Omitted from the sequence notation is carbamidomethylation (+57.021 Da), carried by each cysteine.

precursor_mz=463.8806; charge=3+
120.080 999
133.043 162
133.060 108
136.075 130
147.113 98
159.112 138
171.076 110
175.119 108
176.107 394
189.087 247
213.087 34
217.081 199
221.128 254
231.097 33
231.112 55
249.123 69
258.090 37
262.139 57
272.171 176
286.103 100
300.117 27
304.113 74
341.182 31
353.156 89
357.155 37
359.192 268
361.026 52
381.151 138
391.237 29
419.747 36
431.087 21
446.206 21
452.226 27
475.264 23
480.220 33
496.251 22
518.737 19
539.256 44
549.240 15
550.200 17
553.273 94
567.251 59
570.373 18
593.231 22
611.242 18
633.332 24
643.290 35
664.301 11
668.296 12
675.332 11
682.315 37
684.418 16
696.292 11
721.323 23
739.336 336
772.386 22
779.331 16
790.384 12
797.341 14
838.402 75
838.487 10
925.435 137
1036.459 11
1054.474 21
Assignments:
m/z 120.080: Imm-F
m/z 147.113: y1
m/z 171.076: int TS-H2O
m/z 189.087: int TS
m/z 213.087: int PD
m/z 217.081: int SE
m/z 221.128: a2
m/z 231.112: b2-H2O
m/z 249.123: b2
m/z 262.139: y2
m/z 286.103: int SES-H2O
m/z 304.113: int SES
m/z 341.182: y3-H2O
m/z 359.192: y3
m/z 381.151: int GEGH
m/z 496.251: y4
m/z 518.737: y10-H2O^2+
m/z 553.273: y5
m/z 664.301: y6-H2O
m/z 682.315: y6
m/z 721.323: y7-H2O
m/z 739.336: y7
m/z 838.402: y8
m/z 925.435: y9
m/z 1036.459: y10-H2O
m/z 1054.474: y10
Hits:
1) FTSESVGEGHPDK (99%)
Modifications: none | Error: -0.6 ppm | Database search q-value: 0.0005

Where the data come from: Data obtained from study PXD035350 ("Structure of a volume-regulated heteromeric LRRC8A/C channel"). Species in the dataset: Homo sapiens and Mus musculus. Digestion protease: trypsin. The experiment used Orbitrap Exploris 480 as its mass spectrometer.